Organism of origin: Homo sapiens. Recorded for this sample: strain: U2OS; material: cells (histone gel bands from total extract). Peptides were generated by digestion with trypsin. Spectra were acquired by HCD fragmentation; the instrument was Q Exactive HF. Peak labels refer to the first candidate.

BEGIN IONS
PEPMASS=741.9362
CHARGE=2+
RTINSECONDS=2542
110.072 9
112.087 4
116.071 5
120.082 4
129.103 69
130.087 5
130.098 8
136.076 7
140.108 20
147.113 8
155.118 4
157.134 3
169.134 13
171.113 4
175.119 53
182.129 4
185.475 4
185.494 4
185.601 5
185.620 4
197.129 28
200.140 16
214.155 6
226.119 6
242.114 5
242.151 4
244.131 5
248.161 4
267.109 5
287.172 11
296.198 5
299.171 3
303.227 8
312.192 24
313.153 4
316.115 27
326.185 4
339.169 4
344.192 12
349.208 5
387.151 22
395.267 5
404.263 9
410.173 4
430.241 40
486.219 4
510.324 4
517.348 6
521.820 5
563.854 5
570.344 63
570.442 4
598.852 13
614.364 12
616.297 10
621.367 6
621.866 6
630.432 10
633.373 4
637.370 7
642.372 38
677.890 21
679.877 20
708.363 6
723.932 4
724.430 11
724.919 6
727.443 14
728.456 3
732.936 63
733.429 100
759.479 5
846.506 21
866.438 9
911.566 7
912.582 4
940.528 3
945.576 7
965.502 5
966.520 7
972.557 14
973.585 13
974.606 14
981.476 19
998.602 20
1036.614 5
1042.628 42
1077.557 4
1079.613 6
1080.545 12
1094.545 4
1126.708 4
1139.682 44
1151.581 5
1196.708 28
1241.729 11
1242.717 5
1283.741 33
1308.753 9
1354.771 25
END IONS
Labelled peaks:
m/z 175.119: y1 +R
m/z 430.241: y4 +PGT
m/z 614.364: y5 +K(prop)
m/z 727.443: y6 +L
m/z 911.566: y7 +K(prop)
m/z 998.602: y8 +S
m/z 1126.708: y9 +K
m/z 563.854: y9^2+
m/z 1241.729: y10 +D
m/z 621.367: y10^2+
m/z 242.151: b2 +QL
m/z 1308.753: b11
m/z 339.169: b3-18
m/z 1036.614: b8-17
m/z 214.155: a2
m/z 732.936: prec-18^2+
m/z 733.429: prec-17^2+
m/z 395.267: LK(prop)P internal
m/z 112.087: imm(R-17)
m/z 621.866: y10^2+ isotope
Proposed sequence: QLDKSK(prop)LK(prop)PGTR (0.90)
Mods: propionylation on K6 and propionylation on K8; Chemical formula: C65H115N19O20; Monoisotopic mass: 1481.8566 Da; Intensity explained: 28%; Observed mass: 1481.858 Da; Order taken from the database: Q1-L2, P9-T11